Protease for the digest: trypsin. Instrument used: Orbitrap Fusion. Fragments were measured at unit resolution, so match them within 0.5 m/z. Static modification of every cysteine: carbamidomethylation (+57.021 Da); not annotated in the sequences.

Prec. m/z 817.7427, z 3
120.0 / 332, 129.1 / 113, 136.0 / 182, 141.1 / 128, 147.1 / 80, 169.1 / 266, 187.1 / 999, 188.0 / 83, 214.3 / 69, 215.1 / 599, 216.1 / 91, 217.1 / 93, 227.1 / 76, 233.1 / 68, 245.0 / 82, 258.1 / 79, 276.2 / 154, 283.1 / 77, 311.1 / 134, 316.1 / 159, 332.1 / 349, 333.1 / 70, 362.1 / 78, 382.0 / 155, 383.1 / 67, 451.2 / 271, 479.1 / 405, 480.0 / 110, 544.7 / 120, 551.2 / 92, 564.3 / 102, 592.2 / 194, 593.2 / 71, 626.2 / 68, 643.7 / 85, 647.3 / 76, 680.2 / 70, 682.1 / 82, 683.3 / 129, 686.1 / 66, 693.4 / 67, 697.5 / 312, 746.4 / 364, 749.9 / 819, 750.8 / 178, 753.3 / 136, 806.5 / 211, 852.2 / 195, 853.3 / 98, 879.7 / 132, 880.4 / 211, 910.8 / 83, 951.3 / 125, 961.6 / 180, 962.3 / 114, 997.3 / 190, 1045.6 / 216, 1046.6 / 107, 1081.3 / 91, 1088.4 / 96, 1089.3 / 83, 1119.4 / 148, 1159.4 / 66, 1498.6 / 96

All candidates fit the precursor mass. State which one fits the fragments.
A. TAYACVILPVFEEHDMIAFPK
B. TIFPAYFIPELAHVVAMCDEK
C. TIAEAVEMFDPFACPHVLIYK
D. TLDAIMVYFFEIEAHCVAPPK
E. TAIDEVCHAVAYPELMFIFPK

Final answer: B, TIFPAYFIPELAHVVAMCDEK.

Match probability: 0.99
Peaks accounted for:
| m/z | ion |
|---|---|
| 120.0 | immonium F |
| 129.1 | y1-H2O |
| 136.0 | immonium Y |
| 147.1 | y1 |
| 187.1 | a2 |
| 215.1 | b2 |
| 258.1 | y2-H2O |
| 276.2 | y2 |
| 362.1 | b3 |
| 544.7 | y9++ |
| 551.2 | y4 |
| 647.3 | b11++ |
| 682.1 | y5 |
| 693.4 | b6 |
| 697.5 | y18+++ |
| 746.4 | y19+++ |
| 749.9 | y13++ |
| 753.3 | y6 |
| 806.5 | y14++ |
| 852.2 | y7 |
| 853.3 | y7 M+1 |
| 880.4 | y15++ |
| 951.3 | y8 or b17++ |
| 961.6 | y16++ |
| 997.3 | y17++ |
| 1045.6 | y18++ |
| 1088.4 | y9 |
| 1089.3 | y9 M+1 |
| 1119.4 | y19++ |
| 1159.4 | y10 |
| 1498.6 | y13 |